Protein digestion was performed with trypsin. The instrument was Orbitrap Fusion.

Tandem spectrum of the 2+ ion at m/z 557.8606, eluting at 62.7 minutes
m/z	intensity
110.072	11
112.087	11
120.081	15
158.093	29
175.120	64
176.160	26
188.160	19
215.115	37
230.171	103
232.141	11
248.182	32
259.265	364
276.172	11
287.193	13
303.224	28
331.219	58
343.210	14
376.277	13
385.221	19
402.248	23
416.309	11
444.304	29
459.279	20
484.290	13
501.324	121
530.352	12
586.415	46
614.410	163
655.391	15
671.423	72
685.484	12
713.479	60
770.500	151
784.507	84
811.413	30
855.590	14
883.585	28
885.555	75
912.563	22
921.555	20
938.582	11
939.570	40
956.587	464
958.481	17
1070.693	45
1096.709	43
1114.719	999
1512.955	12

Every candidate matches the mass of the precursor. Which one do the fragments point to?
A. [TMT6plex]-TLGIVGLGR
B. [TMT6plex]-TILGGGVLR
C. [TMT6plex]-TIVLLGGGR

Option A, [TMT6plex]-TLGIVGLGR.

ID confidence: 99%
Peak labels: Imm-R-NH3 112.087 | y1-NH3 158.093 | y1 175.120 | y2-NH3 215.115 | whole tag 230.171 | y2 232.141 | a1 303.224 | b1 331.219 | y4-NH3 385.221 | y4 402.248 | a2 416.309 | b2 444.304 | y5-NH3 484.290 | b3 501.324 | a4 586.415 | b4 614.410 | y7 671.423 | a5 685.484 | b5 713.479 | b6 770.500 | y8 784.507 | a7 855.590 | b7 883.585 | p 1114.719